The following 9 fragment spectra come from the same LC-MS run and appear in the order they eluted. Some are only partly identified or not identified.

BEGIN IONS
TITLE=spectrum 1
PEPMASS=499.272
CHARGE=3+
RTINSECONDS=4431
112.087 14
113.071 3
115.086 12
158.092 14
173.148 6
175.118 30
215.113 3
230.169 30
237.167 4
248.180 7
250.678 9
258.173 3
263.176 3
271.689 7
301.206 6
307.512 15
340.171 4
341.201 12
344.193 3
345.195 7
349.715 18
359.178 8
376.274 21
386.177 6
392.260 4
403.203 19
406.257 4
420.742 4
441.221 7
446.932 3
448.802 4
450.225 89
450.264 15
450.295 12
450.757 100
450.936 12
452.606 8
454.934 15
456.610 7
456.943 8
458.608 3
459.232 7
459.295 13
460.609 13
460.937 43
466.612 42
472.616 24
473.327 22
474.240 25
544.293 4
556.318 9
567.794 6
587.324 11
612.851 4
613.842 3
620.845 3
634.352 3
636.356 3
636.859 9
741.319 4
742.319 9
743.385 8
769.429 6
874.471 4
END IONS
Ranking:
1. (+229.16)-RRSS(+79.97)LLAGGGGR (80%)
2. (+229.16)-RRS(+79.97)SLLAGGGGR (20%)
The peaks do not settle the modification site.
Source protein: Uncharacterized protein (CHLRE_04g228100v5, A8ITB6)
Location: 51-62
Ion assignments for the first candidate: 466.612 p-H3PO4+++, 230.169 whole tag, 175.118 y1, 474.240 y6, 403.203 y5, 349.715 b4-H3PO4++, 158.092 y1-NH3, 112.087 immonium R-NH3, 587.324 y7, 271.689 b2++, 769.429 y9-H3PO4, 386.177 y5-NH3, 406.257 b5-H3PO4++, 263.176 b2-NH3++, 215.113 y2-NH3

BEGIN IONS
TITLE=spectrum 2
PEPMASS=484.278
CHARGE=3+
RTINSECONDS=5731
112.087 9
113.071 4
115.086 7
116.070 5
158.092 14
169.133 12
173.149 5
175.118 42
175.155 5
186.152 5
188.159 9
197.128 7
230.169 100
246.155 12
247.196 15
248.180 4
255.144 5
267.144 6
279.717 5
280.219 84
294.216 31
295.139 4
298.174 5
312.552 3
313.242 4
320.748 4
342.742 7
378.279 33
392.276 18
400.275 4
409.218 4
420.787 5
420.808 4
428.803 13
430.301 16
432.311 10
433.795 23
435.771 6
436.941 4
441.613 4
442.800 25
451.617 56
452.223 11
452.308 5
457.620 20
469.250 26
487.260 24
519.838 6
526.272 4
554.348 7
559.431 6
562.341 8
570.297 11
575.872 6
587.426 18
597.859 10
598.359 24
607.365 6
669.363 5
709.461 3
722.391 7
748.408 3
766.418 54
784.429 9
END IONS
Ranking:
1. (+229.16)-K(+229.16)PVT(+79.97)PGSAR (98%)
Modifications: a TMT 6/10/11-plex tag on the N-terminus, a TMT 6/10/11-plex tag on K1 and phosphorylation on T4
Source protein: Uncharacterized protein (CHLRE_13g562250v5, A0A2K3CZ11)
Location: 82-90
Residues whose order the peaks leave open: P5-S7
Ion assignments: 230.169 whole tag, 451.617 p-H3PO4+++, 766.418 y8-H3PO4, 175.118 y1, 294.216 b1++, 469.250 y5-H2O, 487.260 y5, 433.795 b4-H3PO4++, 587.426 b1, 392.276 b3++, 158.092 y1-NH3, 246.155 y2, 570.297 y6-H3PO4, 112.087 immonium R-NH3, 342.742 b2++, 554.348 b7-H3PO4++, 559.431 a1, 669.363 y7-H3PO4

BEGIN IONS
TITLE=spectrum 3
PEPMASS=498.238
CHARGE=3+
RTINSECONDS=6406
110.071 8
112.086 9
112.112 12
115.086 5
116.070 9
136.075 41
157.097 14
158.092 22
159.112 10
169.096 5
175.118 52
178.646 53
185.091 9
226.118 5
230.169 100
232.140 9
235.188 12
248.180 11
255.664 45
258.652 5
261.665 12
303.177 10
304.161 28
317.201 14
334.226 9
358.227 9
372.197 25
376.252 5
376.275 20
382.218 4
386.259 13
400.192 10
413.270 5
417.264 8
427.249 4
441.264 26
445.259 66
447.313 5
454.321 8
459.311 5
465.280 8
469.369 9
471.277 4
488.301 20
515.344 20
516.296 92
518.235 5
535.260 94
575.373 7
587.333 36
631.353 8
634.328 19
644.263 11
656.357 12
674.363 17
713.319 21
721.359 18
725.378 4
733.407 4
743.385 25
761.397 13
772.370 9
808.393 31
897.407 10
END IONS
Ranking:
1. (+229.16)-SQAASSVYS(+79.97)AGR (99%)
Modifications: a TMT 6/10/11-plex tag on the N-terminus and phosphorylation on S9
Source protein: Uncharacterized protein (CHLRE_05g234640v5, A0A2K3DSM6)
Location: 2265-2276
Residues whose order the peaks leave open: V7-S9
Ion assignments: 230.169 whole tag, 535.260 y5-H3PO4, 516.296 b3, 445.259 b2, 175.118 y1, 136.075 immonium Y, 587.333 b4, 808.393 y8-H3PO4, 743.385 b6-H2O, 372.197 y4-H3PO4, 158.092 y1-NH3, 488.301 a3, 634.328 y6-H3PO4, 721.359 y7-H3PO4, 674.363 b5, 317.201 b1, 761.397 b6, 656.357 b5-H2O, 303.177 y3, 112.086 immonium R-NH3, 232.140 y2, 417.264 a2, 427.249 b2-H2O

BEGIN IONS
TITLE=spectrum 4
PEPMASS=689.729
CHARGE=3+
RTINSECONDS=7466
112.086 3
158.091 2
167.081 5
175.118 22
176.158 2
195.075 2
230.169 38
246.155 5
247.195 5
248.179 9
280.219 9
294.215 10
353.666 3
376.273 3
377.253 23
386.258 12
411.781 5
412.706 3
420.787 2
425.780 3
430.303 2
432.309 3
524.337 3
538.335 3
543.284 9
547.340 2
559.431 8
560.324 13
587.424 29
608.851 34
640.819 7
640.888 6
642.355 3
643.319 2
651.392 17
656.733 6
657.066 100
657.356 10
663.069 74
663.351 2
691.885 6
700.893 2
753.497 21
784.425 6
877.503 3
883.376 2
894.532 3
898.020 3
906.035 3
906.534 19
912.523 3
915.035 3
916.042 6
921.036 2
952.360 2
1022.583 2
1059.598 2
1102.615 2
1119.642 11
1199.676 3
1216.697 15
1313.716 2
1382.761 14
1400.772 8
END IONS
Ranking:
1. (+229.16)-K(+229.16)PS(+79.97)PPQAGAYK(+229.16)R (99%)
Modifications: a TMT 6/10/11-plex tag on the N-terminus, a TMT 6/10/11-plex tag on K1, phosphorylation on S3 and a TMT 6/10/11-plex tag on K11
Source protein: Parkin-co-regulated gene product (PACRG, B1B601)
Location: 101-112
Residues whose order the peaks leave open: P2-S3, A7-K11
Ion assignments: 657.066 p-H3PO4+++, 230.169 whole tag, 608.851 y9++, 587.424 b1, 377.253 b3-H3PO4++, 175.118 y1, 753.497 b3-H3PO4, 1216.697 y9, 1382.761 y11-H3PO4, 560.324 y8++, 1119.642 y8, 294.215 b1++, 559.431 a1, 691.885 y11-H3PO4++, 112.086 immonium R-NH3, 894.532 y6, 538.335 b6-H3PO4++, 1199.676 y9-NH3, 425.780 b4-H3PO4++, 877.503 y6-NH3, 1102.615 y8-NH3, 158.091 y1-NH3, 1022.583 y7

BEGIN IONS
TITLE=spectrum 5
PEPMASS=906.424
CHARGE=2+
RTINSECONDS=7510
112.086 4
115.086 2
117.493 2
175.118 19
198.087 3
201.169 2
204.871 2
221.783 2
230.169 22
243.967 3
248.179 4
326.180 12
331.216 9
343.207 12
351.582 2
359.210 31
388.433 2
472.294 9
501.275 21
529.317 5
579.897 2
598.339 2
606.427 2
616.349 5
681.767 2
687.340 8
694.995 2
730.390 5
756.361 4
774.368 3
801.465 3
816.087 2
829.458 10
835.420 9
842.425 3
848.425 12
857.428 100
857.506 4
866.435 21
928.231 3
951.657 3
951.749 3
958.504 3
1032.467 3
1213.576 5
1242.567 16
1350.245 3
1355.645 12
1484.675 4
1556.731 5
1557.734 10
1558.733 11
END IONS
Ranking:
1. (+229.16)-ELGSGGVES(+79.97)GEGTPAR (99%)
Modifications: a TMT 6/10/11-plex tag on the N-terminus and phosphorylation on S9
Residues whose order the peaks leave open: G10-E11, G12-T13, P14-A15
Ion assignments: 857.428 p-H3PO4++, 359.210 b1, 230.169 whole tag, 501.275 y5, 175.118 y1, 1242.567 y14-H3PO4, 343.207 y3, 1355.645 y15-H3PO4, 326.180 y3-NH3, 829.458 b7, 472.294 b2, 331.216 a1, 687.340 y7, 1213.576 b11-H3PO4, 730.390 b6, 529.317 b3, 616.349 b4, 112.086 immonium R-NH3, 756.361 y8-H3PO4, 801.465 a7, 958.504 b8, 598.339 b4-H2O

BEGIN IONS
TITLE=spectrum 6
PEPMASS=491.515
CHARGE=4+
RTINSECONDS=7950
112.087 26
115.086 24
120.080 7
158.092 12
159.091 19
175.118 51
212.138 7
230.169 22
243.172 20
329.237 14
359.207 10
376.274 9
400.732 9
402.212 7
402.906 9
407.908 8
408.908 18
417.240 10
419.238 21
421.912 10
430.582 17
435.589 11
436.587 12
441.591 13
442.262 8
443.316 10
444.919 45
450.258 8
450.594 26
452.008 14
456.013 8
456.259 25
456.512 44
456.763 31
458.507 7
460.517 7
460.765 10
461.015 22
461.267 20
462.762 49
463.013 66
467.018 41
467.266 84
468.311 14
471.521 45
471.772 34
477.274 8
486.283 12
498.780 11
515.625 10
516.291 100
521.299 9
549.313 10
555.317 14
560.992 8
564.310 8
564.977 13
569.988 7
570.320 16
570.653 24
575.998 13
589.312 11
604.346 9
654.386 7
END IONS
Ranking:
1. (+229.16)-VRWEGRPRT(+79.97)PPFR (99%)
Modifications: a TMT 6/10/11-plex tag on the N-terminus and phosphorylation on T9
Source protein: Uncharacterized protein (CHLRE_14g611100v5, A0A2K3CX87)
Location: 89-101
Residues whose order the peaks leave open: W3-E4, G5-T9, P11-F12
Ion assignments: 516.291 y4, 467.266 p-H3PO4++++ iso1, 175.118 y1, 467.018 p-H3PO4++++, 112.087 immonium R-NH3, 230.169 whole tag, 419.238 y3, 243.172 b2++, 159.091 immonium W, 329.237 b1, 468.311 b2-NH3, 158.092 y1-NH3, 498.780 b6-NH3++, 400.732 b4++, 402.212 y3-NH3, 120.080 immonium F, 654.386 b3-NH3

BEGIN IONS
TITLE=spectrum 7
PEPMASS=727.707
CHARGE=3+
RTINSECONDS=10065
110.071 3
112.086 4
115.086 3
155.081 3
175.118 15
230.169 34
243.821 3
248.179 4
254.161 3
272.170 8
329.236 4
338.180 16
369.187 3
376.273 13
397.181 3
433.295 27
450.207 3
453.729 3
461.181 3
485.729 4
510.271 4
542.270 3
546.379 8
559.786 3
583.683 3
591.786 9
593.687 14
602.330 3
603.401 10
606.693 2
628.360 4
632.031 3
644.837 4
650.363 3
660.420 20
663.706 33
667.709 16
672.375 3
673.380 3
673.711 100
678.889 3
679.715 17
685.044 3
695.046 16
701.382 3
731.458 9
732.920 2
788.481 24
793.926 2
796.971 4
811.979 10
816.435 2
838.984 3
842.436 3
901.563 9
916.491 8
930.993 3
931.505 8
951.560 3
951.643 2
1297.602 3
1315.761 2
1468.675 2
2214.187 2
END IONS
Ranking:
1. (+42.01)-M(+15.99)DRPS(+79.97)SRGALALGAGGLGK(+229.16) (50%)
2. (+42.01)-M(+15.99)DRPSS(+79.97)RGALALGAGGLGK(+229.16) (45%)
The peaks do not settle the modification site.
Source protein: Intraflagellar transport protein 74 (IFT74, Q6RCE1)
Location: 1-19
Ion assignments for the first candidate: 230.169 whole tag, 433.295 y2, 788.481 y7, 660.420 y5, 695.046 p-H3PO4+++, 376.273 y1, 811.979 y16-H3PO4++, 603.401 y4, 901.563 y8, 591.786 b11-H3PO4++, 731.458 y6, 546.379 y3, 112.086 immonium R-NH3, 461.181 b3, 369.187 DRP internal, 397.181 b3-CH4SO

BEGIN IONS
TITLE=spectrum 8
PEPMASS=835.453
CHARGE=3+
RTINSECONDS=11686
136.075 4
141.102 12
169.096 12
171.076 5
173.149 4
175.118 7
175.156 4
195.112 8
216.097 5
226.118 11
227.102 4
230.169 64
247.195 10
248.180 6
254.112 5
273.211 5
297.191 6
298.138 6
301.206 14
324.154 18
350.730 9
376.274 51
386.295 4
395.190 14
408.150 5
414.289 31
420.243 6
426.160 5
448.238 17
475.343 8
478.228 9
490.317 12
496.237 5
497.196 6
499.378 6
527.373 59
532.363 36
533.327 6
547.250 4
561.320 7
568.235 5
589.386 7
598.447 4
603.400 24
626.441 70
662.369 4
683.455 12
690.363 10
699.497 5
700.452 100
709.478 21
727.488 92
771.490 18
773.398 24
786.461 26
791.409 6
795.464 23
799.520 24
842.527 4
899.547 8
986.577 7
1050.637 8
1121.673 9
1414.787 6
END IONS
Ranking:
1. (+229.16)-ALLVTPPEATS(+79.97)ESGAAPAGVK(+229.16) (50%)
2. (+229.16)-ALLVTPPEAT(+79.97)SESGAAPAGVK(+229.16) (45%)
The peaks do not settle the modification site.
Source protein: Uncharacterized protein (CHLRE_10g432450v5, A0A2K3D9Y6)
Location: 546-566
Ion assignments for the first candidate: 700.452 y5, 727.488 b5, 626.441 b4, 230.169 whole tag, 527.373 b3, 376.274 y1, 532.363 y3, 414.289 b2, 603.400 y4, 709.478 b5-H2O, 324.154 PPE internal, 771.490 y6, 395.190 PPEA internal, 301.206 b1, 169.096 AP internal, 141.102 AP-CO internal, 226.118 PAG internal, 350.730 y5++, 1121.673 b9, 1050.637 b8, 899.547 y8, 475.343 y2, 195.112 PP internal, 986.577 y9, 499.378 a3, 298.138 PEA internal, 496.237 PPEAT internal, 216.097 SGA internal, 273.211 a1, 699.497 a5, 227.102 PE internal, 598.447 a4, 842.527 y7, 386.295 a2

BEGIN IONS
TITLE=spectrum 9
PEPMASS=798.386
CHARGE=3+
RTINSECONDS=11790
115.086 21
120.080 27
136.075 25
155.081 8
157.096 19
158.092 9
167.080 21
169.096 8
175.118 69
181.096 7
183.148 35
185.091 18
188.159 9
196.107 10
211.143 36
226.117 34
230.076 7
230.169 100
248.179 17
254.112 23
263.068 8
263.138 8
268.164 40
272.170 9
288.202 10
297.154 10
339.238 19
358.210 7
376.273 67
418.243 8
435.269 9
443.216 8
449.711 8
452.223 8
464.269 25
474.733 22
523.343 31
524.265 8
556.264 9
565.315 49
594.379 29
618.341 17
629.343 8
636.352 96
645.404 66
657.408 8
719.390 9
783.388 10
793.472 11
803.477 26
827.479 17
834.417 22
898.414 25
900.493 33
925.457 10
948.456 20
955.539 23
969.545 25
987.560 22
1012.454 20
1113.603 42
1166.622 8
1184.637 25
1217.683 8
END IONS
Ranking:
1. (+229.16)-SFTAM(+15.99)DNVAGS(+79.97)PSGTPLFIR (95%)
Modifications: a TMT 6/10/11-plex tag on the N-terminus, oxidation on M5 and phosphorylation on S11
Source protein: Fibrocystin-L (CHLRE_07g340450v5, A0A2K3DKH4)
Location: 4440-4459
Residues whose order the peaks leave open: S1-F2, V8-S11, P12-S13, G14-T15, P16-L17
Ion assignments: 230.169 whole tag, 636.352 b4, 175.118 y1, 645.404 y5, 565.315 b3, 1113.603 y11-H3PO4, 211.143 PL internal, 183.148 PL-CO internal, 120.080 immonium F, 803.477 y7, 898.414 b6, 464.269 b2, 969.545 y9-H2O, 1184.637 y12-H3PO4, 987.560 y9, 834.417 b6-CH4SO, 167.080 PS-H2O internal, 948.456 b7-CH4SO, 1012.454 b7, 157.096 PS-CO internal, 185.091 PS internal, 618.341 b4-H2O, 288.202 y2, 783.388 b5, 435.269 y3, 719.390 b5-CH4SO, 158.092 y1-NH3, 418.243 y3-NH3, 263.068 M(+15.99)D internal, 358.210 PLF internal, 230.076 DN internal

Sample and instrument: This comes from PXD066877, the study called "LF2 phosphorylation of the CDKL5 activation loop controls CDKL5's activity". In terms of species, the sample is from Chlamydomonas reinhardtii. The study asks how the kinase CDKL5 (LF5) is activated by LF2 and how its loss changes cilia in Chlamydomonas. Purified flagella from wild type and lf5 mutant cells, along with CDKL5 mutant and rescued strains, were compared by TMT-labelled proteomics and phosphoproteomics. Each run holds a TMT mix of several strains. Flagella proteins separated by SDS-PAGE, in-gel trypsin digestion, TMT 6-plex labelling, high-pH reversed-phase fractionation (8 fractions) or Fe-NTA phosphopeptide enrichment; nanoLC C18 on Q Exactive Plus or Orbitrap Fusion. Recorded for this sample: method: TMT 6-plex, Q Exactive Plus. Digestion enzyme: trypsin. Fragmentation used: HCD.